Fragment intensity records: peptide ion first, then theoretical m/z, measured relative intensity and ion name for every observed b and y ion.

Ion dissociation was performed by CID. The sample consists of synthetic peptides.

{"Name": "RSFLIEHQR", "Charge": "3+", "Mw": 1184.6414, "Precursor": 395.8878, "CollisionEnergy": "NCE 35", "peaks": [[122.574,1,"b2^2"],[152.092,1,"y2^2"],[175.119,18,"y1"],[196.108,1,"b3^2"],[220.622,33,"y3^2"],[244.140,2,"b2"],[252.650,1,"b4^2"],[285.143,9,"y4^2"],[303.178,30,"y2"],[309.192,2,"b5^2"],[341.685,17,"y5^2"],[391.209,5,"b3"],[398.227,1,"y6^2"],[440.236,68,"y3"],[442.243,20,"b7^2"],[471.761,4,"y7^2"],[504.293,100,"b4"],[506.272,8,"b8^2"],[515.277,12,"y8^2"],[569.279,70,"y4"],[617.377,39,"b5"],[682.363,11,"y5"],[746.420,19,"b6"],[795.447,1,"y6"],[883.478,1,"b7"],[942.516,1,"y7"]]}

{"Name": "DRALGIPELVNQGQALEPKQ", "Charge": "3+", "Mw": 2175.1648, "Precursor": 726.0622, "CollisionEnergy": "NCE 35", "peaks": [[257.143,1,"b5^2"],[272.135,1,"b2"],[275.171,1,"y2"],[343.172,1,"b3"],[343.198,1,"y6^2"],[362.211,1,"b7^2"],[372.224,24,"y3"],[407.227,1,"y7^2"],[426.732,1,"b8^2"],[435.738,1,"y8^2"],[456.257,1,"b4"],[483.274,7,"b9^2"],[499.767,1,"y9^2"],[501.267,13,"y4"],[513.278,1,"b5"],[532.809,3,"b10^2"],[556.788,2,"y10^2"],[589.830,1,"b11^2"],[606.323,1,"y11^2"],[614.351,2,"y5"],[626.362,8,"b6"],[653.859,5,"b12^2"],[662.865,1,"y12^2"],[682.370,2,"b13^2"],[685.388,3,"y6"],[746.399,4,"b14^2"],[775.912,7,"y14^2"],[781.918,7,"b15^2"],[813.446,1,"y7"],[832.454,1,"y15^2"],[852.457,2,"b8"],[870.468,4,"y8"],[902.981,100,"b17^2"],[951.508,1,"b18^2"],[953.026,1,"y18^2"],[965.541,2,"b9"],[998.527,1,"y9"],[1015.555,7,"b19^2"],[1031.076,1,"y19^2"],[1064.610,2,"b10"],[1112.569,2,"y10"],[1178.653,1,"b11"],[1211.638,1,"y11"],[1306.711,1,"b12"],[1324.722,1,"y12"],[1550.817,1,"y14"],[1562.828,1,"b15"],[1675.913,1,"b16"],[1804.955,1,"b17"]]}

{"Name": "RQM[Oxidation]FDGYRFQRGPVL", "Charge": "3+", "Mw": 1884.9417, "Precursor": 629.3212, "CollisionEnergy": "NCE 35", "peaks": [[231.170,1,"y2"],[271.176,1,"y5^2"],[285.167,1,"b2"],[290.139,1,"b4^2"],[328.223,1,"y3"],[335.206,1,"y6^2"],[347.652,1,"b5^2"],[376.163,1,"b6^2"],[385.245,1,"y4"],[408.740,1,"y7^2"],[432.202,1,"b3"],[457.695,1,"b7^2"],[535.745,2,"b8^2"],[541.346,3,"y5"],[568.322,1,"y9^2"],[596.833,100,"y10^2"],[654.346,1,"y11^2"],[669.404,1,"y6"],[673.309,1,"b10^2"],[694.298,36,"b5"],[727.881,1,"y12^2"],[751.319,3,"b6"],[751.359,3,"b11^2"],[801.398,1,"y13^2"],[816.473,5,"y7"],[828.397,1,"b13^2"],[865.428,3,"y14^2"],[877.931,1,"b14^2"],[914.383,2,"b7"],[972.574,1,"y8"],[1070.484,1,"b8"],[1192.659,1,"y10"],[1217.552,1,"b9"]]}

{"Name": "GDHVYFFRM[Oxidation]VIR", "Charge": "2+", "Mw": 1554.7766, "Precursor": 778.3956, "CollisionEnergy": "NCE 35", "peaks": [[288.203,1,"y2"],[310.115,2,"b3"],[360.161,1,"b6^2"],[387.271,1,"y3"],[409.183,2,"b4"],[419.242,1,"y6^2"],[433.695,1,"b7^2"],[511.746,1,"b8^2"],[534.307,3,"y4"],[572.246,2,"b5"],[574.308,1,"y8^2"],[585.263,1,"b9^2"],[634.798,1,"b10^2"],[690.408,1,"y5"],[691.340,2,"b11^2"],[692.371,100,"y10^2"],[719.315,1,"b6"],[837.476,1,"y6"],[866.383,1,"b7"],[984.545,1,"y7"],[1022.484,1,"b8"],[1147.608,1,"y8"],[1169.520,1,"b9"],[1268.588,1,"b10"],[1381.672,3,"b11"],[1383.735,1,"y10"]]}

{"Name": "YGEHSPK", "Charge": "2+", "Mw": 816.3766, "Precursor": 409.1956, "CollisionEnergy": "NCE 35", "peaks": [[147.113,8,"y1"],[221.092,9,"b2"],[244.100,6,"b4^2"],[244.166,6,"y2"],[299.153,2,"y5^2"],[327.664,15,"y6^2"],[331.198,100,"y3"],[336.143,3,"b6^2"],[350.135,7,"b3"],[487.194,10,"b4"],[574.226,9,"b5"],[597.299,8,"y5"],[654.321,20,"y6"],[671.278,8,"b6"]]}

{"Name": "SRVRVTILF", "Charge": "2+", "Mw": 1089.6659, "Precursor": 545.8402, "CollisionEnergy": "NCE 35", "peaks": [[166.086,24,"y1"],[244.140,4,"b2"],[250.159,3,"b4^2"],[279.170,13,"y2"],[299.693,2,"b5^2"],[343.209,1,"b3"],[350.217,7,"b6^2"],[374.739,4,"y6^2"],[392.254,1,"y3"],[406.759,28,"b7^2"],[424.274,5,"y7^2"],[463.301,100,"b8^2"],[493.302,5,"y4"],[499.310,6,"b4"],[502.324,5,"y8^2"],[592.370,1,"y5"],[598.378,1,"b5"],[699.426,1,"b6"],[748.472,2,"y6"],[812.510,10,"b7"],[847.540,10,"y7"],[925.594,30,"b8"],[1003.641,1,"y8"]]}

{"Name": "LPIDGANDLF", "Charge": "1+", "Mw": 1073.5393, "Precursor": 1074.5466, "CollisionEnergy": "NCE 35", "peaks": [[324.228,1,"b3"],[394.197,1,"y3"],[439.255,14,"b4"],[496.277,4,"b5"],[508.240,1,"y4"],[567.314,22,"b6"],[579.277,1,"y5"],[636.299,10,"y6"],[681.357,22,"b7"],[751.326,16,"y7"],[796.384,100,"b8"],[864.410,15,"y8"],[909.468,63,"b9"],[961.463,21,"y9"]]}

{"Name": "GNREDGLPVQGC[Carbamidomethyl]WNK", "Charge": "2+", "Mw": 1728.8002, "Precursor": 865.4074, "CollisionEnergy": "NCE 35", "peaks": [[261.156,2,"y2"],[328.173,2,"b3"],[420.204,1,"b8^2"],[446.211,1,"y7^2"],[447.235,6,"y3"],[457.215,4,"b4"],[562.278,2,"b11^2"],[572.242,66,"b5"],[607.266,7,"y4"],[629.264,8,"b6"],[637.303,5,"y11^2"],[642.294,4,"b12^2"],[664.287,30,"y5"],[701.825,4,"y12^2"],[735.333,7,"b13^2"],[742.348,100,"b7"],[779.875,14,"y13^2"],[792.346,29,"y6"],[792.355,29,"b14^2"],[836.897,11,"y14^2"],[839.401,11,"b8"],[891.414,5,"y7"],[938.469,40,"b9"],[988.467,84,"y8"],[1066.528,36,"b10"],[1101.551,3,"y9"],[1123.549,11,"b11"],[1158.572,73,"y10"],[1273.599,6,"y11"],[1283.580,10,"b12"],[1402.642,3,"y12"],[1469.659,7,"b13"],[1558.743,1,"y13"],[1583.702,7,"b14"]]}

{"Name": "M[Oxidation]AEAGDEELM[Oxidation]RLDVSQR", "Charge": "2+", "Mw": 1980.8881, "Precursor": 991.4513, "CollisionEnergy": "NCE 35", "peaks": [[303.178,1,"y2"],[348.122,2,"b3"],[390.210,6,"y3"],[419.159,1,"b4"],[476.181,1,"b5"],[489.278,91,"y4"],[567.308,3,"y9^2"],[591.208,6,"b6"],[604.305,8,"y5"],[631.830,8,"y10^2"],[696.351,100,"y11^2"],[717.389,5,"y6"],[720.250,3,"b7"],[747.316,1,"b13^2"],[753.865,4,"y12^2"],[782.375,3,"y13^2"],[796.850,1,"b14^2"],[817.894,49,"y14^2"],[840.366,2,"b15^2"],[849.293,4,"b8"],[873.490,6,"y7"],[882.415,9,"y15^2"],[904.396,4,"b16^2"],[962.377,2,"b9"],[1020.526,1,"y8"],[1109.413,1,"b10"],[1133.609,6,"y9"],[1262.652,7,"y10"],[1265.514,2,"b11"],[1378.598,4,"b12"],[1391.695,10,"y11"],[1493.625,49,"b13"],[1563.743,1,"y13"],[1592.693,5,"b14"],[1679.725,2,"b15"],[1807.784,5,"b16"],[1834.860,1,"y16"]]}

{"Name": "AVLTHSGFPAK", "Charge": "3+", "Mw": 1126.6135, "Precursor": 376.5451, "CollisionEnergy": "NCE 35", "peaks": [[147.113,1,"y1"],[158.105,1,"y3^2"],[171.113,9,"b2"],[218.150,1,"y2"],[260.150,1,"y5^2"],[261.655,1,"b5^2"],[284.197,1,"b3"],[303.666,1,"y6^2"],[305.171,1,"b6^2"],[315.203,1,"y3"],[333.682,1,"b7^2"],[385.245,1,"b4"],[407.216,1,"b8^2"],[422.719,4,"y8^2"],[455.743,1,"b9^2"],[462.271,1,"y4"],[479.261,100,"y9^2"],[491.261,1,"b10^2"],[519.293,1,"y5"],[522.303,1,"b5"],[528.795,3,"y10^2"],[606.325,1,"y6"],[609.336,1,"b6"],[666.357,1,"b7"],[743.383,1,"y7"],[813.425,1,"b8"],[844.431,1,"y8"],[910.478,1,"b9"]]}